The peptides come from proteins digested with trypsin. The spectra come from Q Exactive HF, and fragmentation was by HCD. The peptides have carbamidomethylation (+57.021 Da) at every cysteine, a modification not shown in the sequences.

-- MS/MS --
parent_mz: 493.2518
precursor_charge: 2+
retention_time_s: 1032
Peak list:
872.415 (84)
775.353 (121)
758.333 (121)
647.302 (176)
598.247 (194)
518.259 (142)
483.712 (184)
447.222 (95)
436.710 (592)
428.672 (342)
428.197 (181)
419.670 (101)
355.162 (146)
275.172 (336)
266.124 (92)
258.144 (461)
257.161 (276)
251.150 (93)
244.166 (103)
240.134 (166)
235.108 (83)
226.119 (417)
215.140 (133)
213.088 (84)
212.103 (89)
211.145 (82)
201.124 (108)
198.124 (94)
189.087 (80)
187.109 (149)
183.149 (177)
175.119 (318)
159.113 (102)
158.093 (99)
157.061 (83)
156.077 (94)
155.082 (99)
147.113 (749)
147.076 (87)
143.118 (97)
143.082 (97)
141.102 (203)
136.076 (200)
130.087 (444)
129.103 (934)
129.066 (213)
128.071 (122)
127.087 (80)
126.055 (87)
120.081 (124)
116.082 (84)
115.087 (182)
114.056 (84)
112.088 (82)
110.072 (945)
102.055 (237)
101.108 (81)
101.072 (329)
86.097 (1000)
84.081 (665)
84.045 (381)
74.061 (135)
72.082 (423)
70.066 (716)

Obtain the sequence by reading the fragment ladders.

A precursor at m/z 493.2518 with charge 2+ means a neutral mass of 984.489 Da.

y ions, from the C-terminus, starting at water plus a proton (19.018):
y1 147.113: +128.095 = K
y2 275.172: +128.059 = Q
y4 447.222: +172.050 = maybe D + G; order not shown
y5 518.259: +71.037 = A
y6 647.302: +129.043 = E
y7 775.353: +128.051 = Q
y8 872.415: +97.062 = P
Remainder from the last y ion to MH+: 113.08 = L/I

Reading, N- to C-terminus: LPQEA[172.050]QK (unresolved stretches are given as masses). Any L could be I.

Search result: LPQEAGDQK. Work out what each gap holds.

- GD: calculated 172.048, observed 172.050
The whole peptide comes to 984.488 Da, against 984.489 measured.

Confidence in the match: 99%
Fragment ions: y1+ 147.113, y2+ 275.172, y4+ 447.222, y5+ 518.259, y6+ 647.302, y7+ 775.353, y8+ 872.415, y8++ 436.710, b2+ 211.145, y1-H2O+ 129.103, y1-NH3+ 130.087, y2-H2O+ 257.161, y2-NH3+ 258.144, y7-NH3+ 758.333, y8-NH3++ 428.197, a2+ 183.149, internal PQE 355.162, internal PQEAGD 598.247, Imm-P 70.066, Imm-E-H2O 84.045, Imm-K-NH3 84.081, Imm-L/I 86.097, Imm-Q 101.072, Imm-K 101.108, Imm-E 102.055